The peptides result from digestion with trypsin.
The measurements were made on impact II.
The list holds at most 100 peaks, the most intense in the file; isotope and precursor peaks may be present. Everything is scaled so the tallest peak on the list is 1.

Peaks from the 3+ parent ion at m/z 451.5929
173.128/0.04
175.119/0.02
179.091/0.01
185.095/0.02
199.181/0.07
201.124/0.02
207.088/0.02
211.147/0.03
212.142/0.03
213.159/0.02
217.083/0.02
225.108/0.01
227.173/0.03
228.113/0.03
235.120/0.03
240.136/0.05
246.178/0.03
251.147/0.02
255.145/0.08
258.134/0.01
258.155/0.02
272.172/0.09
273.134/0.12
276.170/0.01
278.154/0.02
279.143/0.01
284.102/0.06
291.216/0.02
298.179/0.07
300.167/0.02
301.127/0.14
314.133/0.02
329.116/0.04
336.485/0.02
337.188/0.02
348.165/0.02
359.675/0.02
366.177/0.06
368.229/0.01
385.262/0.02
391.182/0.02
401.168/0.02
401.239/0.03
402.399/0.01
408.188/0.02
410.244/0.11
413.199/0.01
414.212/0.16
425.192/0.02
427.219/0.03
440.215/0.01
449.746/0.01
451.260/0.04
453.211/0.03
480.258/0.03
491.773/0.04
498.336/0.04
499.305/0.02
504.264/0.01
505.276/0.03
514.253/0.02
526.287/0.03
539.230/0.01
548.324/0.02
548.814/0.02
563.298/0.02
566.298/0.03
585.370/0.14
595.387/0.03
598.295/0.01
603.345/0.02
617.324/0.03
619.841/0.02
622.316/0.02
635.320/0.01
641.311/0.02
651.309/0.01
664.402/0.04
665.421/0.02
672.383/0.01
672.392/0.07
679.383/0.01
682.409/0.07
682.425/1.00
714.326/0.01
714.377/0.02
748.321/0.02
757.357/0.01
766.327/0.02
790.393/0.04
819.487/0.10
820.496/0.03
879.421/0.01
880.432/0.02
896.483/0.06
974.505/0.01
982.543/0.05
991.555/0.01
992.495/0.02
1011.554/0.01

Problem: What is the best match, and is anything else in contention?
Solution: GSIIYHPSLLPR
How sure: 0.99
Could also be: none found

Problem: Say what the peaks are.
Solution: 175.119 is y1; 272.172 is y2; 385.262 is y3; 498.336 is y4; 585.370 is y5; 682.425 is y6; 819.487 is y7; 410.244 is y7 2+; 982.543 is y8; 491.773 is y8 2+; 548.324 is y9 2+; 255.145 is y2-NH3; 368.229 is y3-NH3; 664.402 is y6-H2O; 401.239 is y7-H2O 2+; 240.136 is b3-H2O; 173.128 is internal SI-CO; 199.181 is internal II-CO; 201.124 is internal SI; 227.173 is internal II; 235.120 is internal HP; 273.134 is internal YH-CO; 301.127 is internal YH; 414.212 is internal IYH; 820.496 is y7 isotope

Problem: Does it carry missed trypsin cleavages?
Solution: None.

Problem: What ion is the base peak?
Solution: m/z 682.425 is assigned as y6, that is, the last 6 residues (PSLLPR), charge 1+.

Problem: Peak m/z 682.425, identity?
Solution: The peak at m/z 682.425 belongs to y6, i.e. the last 6 residues (PSLLPR), charge 1+.